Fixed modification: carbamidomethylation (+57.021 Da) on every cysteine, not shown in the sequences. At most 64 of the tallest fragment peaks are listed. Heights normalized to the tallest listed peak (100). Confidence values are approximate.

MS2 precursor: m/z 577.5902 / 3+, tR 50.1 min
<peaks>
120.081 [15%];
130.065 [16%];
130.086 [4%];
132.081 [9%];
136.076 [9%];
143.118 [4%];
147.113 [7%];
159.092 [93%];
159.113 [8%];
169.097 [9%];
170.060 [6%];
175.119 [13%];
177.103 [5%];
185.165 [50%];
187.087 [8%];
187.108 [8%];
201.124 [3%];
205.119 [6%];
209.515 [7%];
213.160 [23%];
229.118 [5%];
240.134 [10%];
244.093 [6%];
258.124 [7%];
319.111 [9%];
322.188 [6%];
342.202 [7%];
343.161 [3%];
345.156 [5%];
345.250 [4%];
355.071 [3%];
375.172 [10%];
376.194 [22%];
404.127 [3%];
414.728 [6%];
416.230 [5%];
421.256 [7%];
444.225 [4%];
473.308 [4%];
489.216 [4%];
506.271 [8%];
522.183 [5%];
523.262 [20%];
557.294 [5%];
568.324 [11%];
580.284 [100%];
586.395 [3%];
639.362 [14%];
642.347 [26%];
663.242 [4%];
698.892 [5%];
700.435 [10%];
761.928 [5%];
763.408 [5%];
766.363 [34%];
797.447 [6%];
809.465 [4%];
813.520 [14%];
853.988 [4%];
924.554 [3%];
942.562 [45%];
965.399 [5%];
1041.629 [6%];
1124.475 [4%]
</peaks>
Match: VSAWYDNEWGFSNR [confident]
PTMs: none | Formula: C79H103N21O24 | Error: +0.2 ppm | Intensity explained: 50% | Backbone bonds with an ion: 8 of 13 | Precursor neutral mass: 1729.749 Da
Annotated peaks: 580.284: y5 | 159.092: imm(W) | 766.363: y6 | 376.194: y3 | 523.262: y4 | 120.081: imm(F) | 175.119: y1 | 240.134: b3-H2O | 375.172: y6-NH3++ | 136.076: imm(Y) | 169.097: b2-H2O | 159.113: a2 | 187.108: b2 | 258.124: internal AW | 244.093: internal NE | 965.399: b8 | 522.183: internal YDNE | 416.230: a4 | 345.156: internal SAW | 444.225: b4 | 1124.475: y9
Likely co-fragmented peptide: LVELNLQVVK, 2+, precursor 577.86. Ions: 147.113: y1 | 213.160: b2 | 342.202: b3 | 345.250: y3 | 473.308: y4 | 586.395: y5 | 700.435: y6 | 813.520: y7 | 942.562: y8 | 1041.629: y9

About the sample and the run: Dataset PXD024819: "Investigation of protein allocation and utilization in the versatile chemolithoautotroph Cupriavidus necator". The specimen is from Cupriavidus necator H16. Sample conditions: strain: H16 (DSM 428); genome: GCA_000009285.2; material: whole cells; setting: chemostat steady state; medium: minimal medium, ammonium limitation (fructose carbon source); dilution rate: 0.25 per hour. Proteins were digested with trypsin. Tandem mass spectra were obtained on Q Exactive HF by means of HCD fragmentation.